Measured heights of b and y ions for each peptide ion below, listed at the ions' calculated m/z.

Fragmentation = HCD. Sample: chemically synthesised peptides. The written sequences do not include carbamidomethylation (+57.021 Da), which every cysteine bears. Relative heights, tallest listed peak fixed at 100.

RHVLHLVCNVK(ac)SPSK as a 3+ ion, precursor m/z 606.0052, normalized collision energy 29
[147.11 17] [y1]
[322.19 100] [b5 2+]
[331.20 25] [y3]
[378.74 83] [b6 2+]
[418.23 20] [y4]
[428.27 42] [b7 2+]
[481.24 7] [y8 2+]
[506.32 40] [b4]
[508.28 14] [b8 2+]
[565.31 30] [b9 2+]
[588.34 30] [y5]
[614.84 15] [b10 2+]
[643.38 53] [b5]
[655.85 8] [y11 2+]
[687.40 5] [y6]
[699.89 7] [b11 2+]
[743.41 6] [b12 2+]
[756.46 8] [b6]
[801.45 20] [y7]
[855.53 5] [b7]
[961.48 58] [y8]
[1060.55 37] [y9]
[1173.63 6] [y10]

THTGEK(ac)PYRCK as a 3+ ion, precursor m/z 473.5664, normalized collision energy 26
[147.11 1] [y1]
[239.11 44] [b2]
[307.14 2] [y2]
[340.16 6] [b3]
[348.67 3] [b6 2+]
[362.18 9] [y5 2+]
[447.24 13] [y6 2+]
[463.24 3] [y3]
[511.76 2] [y7 2+]
[526.23 4] [b5]
[540.27 22] [y8 2+]
[590.79 100] [y9 2+]
[626.31 4] [y4]
[636.79 3] [b10 2+]
[659.32 3] [y10 2+]
[696.33 3] [b6]
[723.36 33] [y5]
[893.47 2] [y6]

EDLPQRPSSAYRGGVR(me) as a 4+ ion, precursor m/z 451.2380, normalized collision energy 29
[189.13 2] [y1]
[245.08 4] [b2]
[402.25 1] [y4]
[407.23 5] [y11 3+]
[440.24 1] [y8 2+]
[449.91 18] [y12 3+]
[482.26 100] [y13 3+]
[483.76 1] [y9 2+]
[519.96 12] [y14 3+]
[532.29 8] [y10 2+]
[558.30 6] [y15 3+]

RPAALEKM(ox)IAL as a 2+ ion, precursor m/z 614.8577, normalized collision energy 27
[132.10 2] [y1]
[203.14 6] [y2]
[254.16 3] [b2]
[316.22 4] [y3]
[325.20 2] [b3]
[383.73 2] [b7 2+]
[396.24 6] [b4]
[457.25 16] [b8 2+]
[463.26 4] [y4]
[509.32 12] [b5]
[513.79 81] [b9 2+]
[549.31 100] [b10 2+]
[591.35 3] [y5]
[638.36 28] [b6]
[720.40 2] [y6]
[766.46 51] [b7]
[913.49 14] [b8]
[1026.58 3] [b9]
[1072.61 3] [y10]

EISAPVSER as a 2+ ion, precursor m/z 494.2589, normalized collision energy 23
[175.12 1] [y1]
[243.13 14] [b2]
[294.16 34] [y5 2+]
[329.68 5] [y6 2+]
[330.17 3] [b3]
[373.20 4] [y7 2+]
[391.19 10] [y3]
[401.20 2] [b4]
[429.74 1] [y8 2+]
[490.26 3] [y4]
[587.31 100] [y5]
[658.35 10] [y6]
[745.38 62] [y7]

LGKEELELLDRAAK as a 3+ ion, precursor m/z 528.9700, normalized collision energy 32
[147.11 30] [y1]
[171.11 57] [b2]
[218.15 12] [y2]
[223.15 14] [y4 2+]
[289.19 12] [y3]
[299.21 23] [b3]
[337.20 8] [y6 2+]
[393.75 30] [y7 2+]
[428.25 39] [b4]
[445.29 12] [y4]
[456.76 5] [b8 2+]
[458.27 11] [y8 2+]
[513.30 8] [b9 2+]
[557.29 14] [b5]
[560.32 54] [y5]
[579.33 18] [y10 2+]
[643.85 64] [y11 2+]
[670.38 32] [b6]
[673.40 76] [y6]
[707.90 22] [y12 2+]
[719.90 9] [b13 2+]
[736.41 100] [y13 2+]
[786.48 39] [y7]
[799.42 30] [b7]
[912.50 12] [b8]
[915.53 9] [y8]

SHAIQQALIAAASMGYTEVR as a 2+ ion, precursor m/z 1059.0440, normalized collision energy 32
[175.12 7] [y1]
[225.10 63] [b2]
[274.19 14] [y2]
[296.14 100] [b3]
[409.22 31] [b4]
[537.28 17] [b5]
[665.34 13] [b6]
[736.37 28] [b7]
[849.46 29] [b8]
[942.43 15] [y8]
[962.54 17] [b9]
[1013.47 11] [y9]
[1033.58 7] [b10]
[1084.51 31] [y10]
[1155.55 65] [y11]
[1268.63 42] [y12]
[1381.71 32] [y13]
[1452.75 41] [y14]
[1580.81 29] [y15]
[1613.81 6] [b16]
[1708.87 42] [y16]
[1821.95 15] [y17]
[1892.99 18] [y18]

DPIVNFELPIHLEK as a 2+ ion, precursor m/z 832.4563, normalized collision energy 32
[147.11 4] [y1]
[213.09 41] [b2]
[276.16 6] [y2]
[326.17 100] [b3]
[389.24 9] [y3]
[425.24 27] [b4]
[526.30 35] [y4]
[539.28 10] [b5]
[563.32 1] [y9 2+]
[620.34 2] [y10 2+]
[639.38 3] [y5]
[669.87 2] [y11 2+]
[686.35 8] [b6]
[736.44 64] [y6]
[774.94 3] [y13 2+]
[815.39 6] [b7]
[849.52 22] [y7]
[928.48 3] [b8]
[978.56 19] [y8]
[1125.63 22] [y9]
[1239.67 51] [y10]
[1275.67 1] [b11]
[1338.74 29] [y11]
[1451.83 3] [y12]

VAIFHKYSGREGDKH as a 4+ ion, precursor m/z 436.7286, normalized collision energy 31
[156.08 100] [y1]
[171.11 14] [b2]
[284.17 12] [y2]
[392.86 1] [y10 3+]
[438.55 25] [y11 3+]
[443.21 3] [y8 2+]
[487.58 31] [b13 3+]
[524.74 12] [y9 2+]
[525.27 27] [y13 3+]
[548.95 48] [y14 3+]
[588.79 25] [y10 2+]
[657.32 18] [y11 2+]
[730.86 13] [y12 2+]
[885.42 3] [y8]
[1048.48 4] [y9]
[1176.58 2] [y10]